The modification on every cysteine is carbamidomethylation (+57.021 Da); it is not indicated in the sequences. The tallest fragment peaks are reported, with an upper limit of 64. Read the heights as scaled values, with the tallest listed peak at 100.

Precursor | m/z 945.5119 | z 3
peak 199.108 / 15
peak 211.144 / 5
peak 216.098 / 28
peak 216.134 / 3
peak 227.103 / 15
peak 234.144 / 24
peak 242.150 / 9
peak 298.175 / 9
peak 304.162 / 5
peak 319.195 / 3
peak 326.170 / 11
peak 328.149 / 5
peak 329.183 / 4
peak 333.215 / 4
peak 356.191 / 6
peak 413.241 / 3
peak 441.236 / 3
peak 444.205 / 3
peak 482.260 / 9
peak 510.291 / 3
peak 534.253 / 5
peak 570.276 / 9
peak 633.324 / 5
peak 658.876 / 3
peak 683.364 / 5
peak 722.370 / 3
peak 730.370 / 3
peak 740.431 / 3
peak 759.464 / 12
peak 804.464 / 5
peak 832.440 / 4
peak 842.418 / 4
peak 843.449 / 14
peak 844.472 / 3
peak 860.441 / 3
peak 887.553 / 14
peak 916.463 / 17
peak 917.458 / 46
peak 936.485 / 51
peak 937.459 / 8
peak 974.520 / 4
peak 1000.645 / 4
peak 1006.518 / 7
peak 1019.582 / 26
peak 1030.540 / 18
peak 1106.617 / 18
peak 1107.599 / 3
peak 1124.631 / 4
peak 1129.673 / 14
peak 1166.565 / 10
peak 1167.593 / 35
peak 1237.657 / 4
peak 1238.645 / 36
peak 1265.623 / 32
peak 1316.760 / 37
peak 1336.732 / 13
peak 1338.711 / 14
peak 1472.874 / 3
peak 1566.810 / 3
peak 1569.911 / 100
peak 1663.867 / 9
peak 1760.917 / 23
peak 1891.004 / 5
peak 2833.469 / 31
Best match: SQLDKGTLYCVPTELEIKLAELVSK
Estimated confidence: 0.99
Not ruled out: -
Intensity explained: 38%
Backbone bonds with an ion: 15 of 24
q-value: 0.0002
Protein match: Glutamate-1-semialdehyde 2,1-aminomutase (hemL2, A0A060HNL0)
Organism: Nitrososphaera viennensis
Measured neutral mass: 2833.514 Da
Peaks accounted for:
ion	m/z
b_2	216.098
y_2-H2O	216.134
y_2	234.144
internal-VPT	298.175
internal-PTE	328.149
b_3	329.183
y_3	333.215
internal-AELV	413.241
internal-PTEL	441.236
b_4	444.205
internal-PTELE	570.276
b_11(2+)	633.324
internal-PTELEI	683.364
b_7	730.370
y_7	759.464
b_8	843.449
y_8	887.553
y_9	1000.645
b_9	1006.518
y_10	1129.673
b_10	1166.565
b_11	1265.623
y_13	1472.874
y_14	1569.911

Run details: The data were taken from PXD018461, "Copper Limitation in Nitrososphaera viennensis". Biological source: Nitrososphaera viennensis EN76. Recorded for this sample: strain: EN76; material: cells; treatment: copper limitation (TETA chelator); time: 13 days; extract: TRIzol protein extract. The digestion used trypsin. Spectra from Q Exactive Plus. Multiply charged fragments may be listed at their singly charged m/z, since the data were charge-deconvoluted.